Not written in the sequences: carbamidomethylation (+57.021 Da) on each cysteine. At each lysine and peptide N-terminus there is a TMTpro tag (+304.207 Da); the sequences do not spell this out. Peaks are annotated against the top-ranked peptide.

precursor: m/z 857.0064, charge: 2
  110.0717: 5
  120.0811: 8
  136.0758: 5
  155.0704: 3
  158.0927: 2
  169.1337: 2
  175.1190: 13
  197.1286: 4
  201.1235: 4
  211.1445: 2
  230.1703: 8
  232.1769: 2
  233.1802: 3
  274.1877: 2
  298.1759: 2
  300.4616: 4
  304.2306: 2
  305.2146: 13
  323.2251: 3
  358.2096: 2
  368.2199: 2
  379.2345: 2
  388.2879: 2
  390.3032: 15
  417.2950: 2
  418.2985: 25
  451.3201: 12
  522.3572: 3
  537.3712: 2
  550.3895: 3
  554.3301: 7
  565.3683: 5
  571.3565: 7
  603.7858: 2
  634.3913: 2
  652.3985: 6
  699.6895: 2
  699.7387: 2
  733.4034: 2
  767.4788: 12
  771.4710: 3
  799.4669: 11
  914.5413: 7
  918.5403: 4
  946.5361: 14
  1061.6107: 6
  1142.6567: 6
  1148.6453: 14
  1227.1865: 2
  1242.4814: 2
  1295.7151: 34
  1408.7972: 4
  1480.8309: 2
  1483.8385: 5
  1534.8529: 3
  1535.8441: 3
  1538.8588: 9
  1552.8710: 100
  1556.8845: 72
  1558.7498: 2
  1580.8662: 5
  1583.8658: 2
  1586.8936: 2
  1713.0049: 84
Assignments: {"175.12": "y1", "274.19": "y2", "571.36": "y5", "767.48": "y7", "914.54": "y8", "1061.61": "y9", "1148.65": "y10", "1295.72": "y11", "418.30": "b1", "565.37": "b2", "652.40": "b3", "799.47": "b4", "946.54": "b5", "1142.66": "b7", "158.09": "y1-NH3", "358.21": "y3-NH3", "554.33": "y5-NH3", "634.39": "b3-H2O", "390.30": "a1", "537.37": "a2", "771.47": "a4", "918.54": "a5", "1713.00": "precursor", "298.18": "PVT internal", "120.08": "imm. F", "305.21": "whole tag"}
Possible peptides:
1. IFSFFPVPVTVR 99%
Mods: only the fixed ones; Elemental formula: C79[13C]7H130N16[15N]2O18; Calculated monoisotopic mass: 1711.9986 Da; Mass error: -0.2 ppm; Explained intensity: 51%; Bonds covered: 8 of 11; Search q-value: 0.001; Species: Python bivittatus; Precursor neutral mass: 1711.998 Da; Order taken from the database: P6-V7, P8-T10

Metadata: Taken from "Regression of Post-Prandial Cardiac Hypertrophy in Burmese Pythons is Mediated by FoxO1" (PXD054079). The sample material stems from Python bivittatus. Recorded for this sample: material: heart ventricle tissue; mixed: pooled feeding timepoints (TMT multiplex). Cleaved with trypsin. MS/MS acquired on Q Exactive HF-X. The software merged each recognised isotope cluster into one peak at charge 1.